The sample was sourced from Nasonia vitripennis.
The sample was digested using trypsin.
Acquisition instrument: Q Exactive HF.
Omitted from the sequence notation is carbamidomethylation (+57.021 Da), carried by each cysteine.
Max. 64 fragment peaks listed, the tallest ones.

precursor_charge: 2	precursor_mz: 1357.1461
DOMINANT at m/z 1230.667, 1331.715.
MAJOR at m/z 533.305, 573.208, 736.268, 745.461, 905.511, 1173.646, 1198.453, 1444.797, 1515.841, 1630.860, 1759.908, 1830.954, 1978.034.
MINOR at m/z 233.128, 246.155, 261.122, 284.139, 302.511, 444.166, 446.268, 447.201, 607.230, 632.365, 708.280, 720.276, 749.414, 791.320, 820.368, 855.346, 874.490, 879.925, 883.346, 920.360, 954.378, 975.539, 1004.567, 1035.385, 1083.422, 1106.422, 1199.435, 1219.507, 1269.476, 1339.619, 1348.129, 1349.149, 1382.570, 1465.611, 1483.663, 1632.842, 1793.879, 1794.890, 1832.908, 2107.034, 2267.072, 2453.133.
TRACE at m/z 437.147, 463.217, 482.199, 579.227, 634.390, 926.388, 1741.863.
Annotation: {"y2 +AR": 246.155, "y4 +SL": 446.268, "y5 +S": 533.305, "y6 +V": 632.365, "y7 +L": 745.461, "y8 +E": 874.490, "y9 +T": 975.539, "y11 +PT": 1173.646, "y12 +G": 1230.667, "y13 +T": 1331.715, "y14 +L": 1444.797, "y15 +A": 1515.841, "y16 +D": 1630.860, "y17 +E": 1759.908, "y18 +A": 1830.954, "y19 +F": 1978.034, "y20 +E": 2107.034, "y21 +C": 2267.072, "y22 +W": 2453.133, "b2 +YP": 261.122, "b3 +W": 447.201, "b4 +C": 607.230, "b5 +E": 736.268, "b6 +F": 883.346, "b7 +A": 954.378, "b8 +E": 1083.422, "b9 +D": 1198.453, "b10 +A": 1269.476, "b11 +L": 1382.570, "y15-H2O^2": 749.414, "y17-H2O": 1741.863, "b12-H2O": 1465.611, "a2": 233.128, "a5": 708.280, "a6": 855.346, "a7": 926.388, "parent-H2O^2": 1348.129, "internal PW": 284.139, "internal CEF": 437.147, "internal PWC": 444.166, "internal PWCE": 573.208, "internal PWCEF": 720.276, "internal PWCEFA": 791.320}
Candidate peptides:
1. YPWCEFAEDALTGPTTELVSSLAR, 99%
Monoisotopic mass: 2712.2741 Da
Error: +1.3 ppm
Share of listed intensity explained: 81%
Measured neutral mass: 2712.278 Da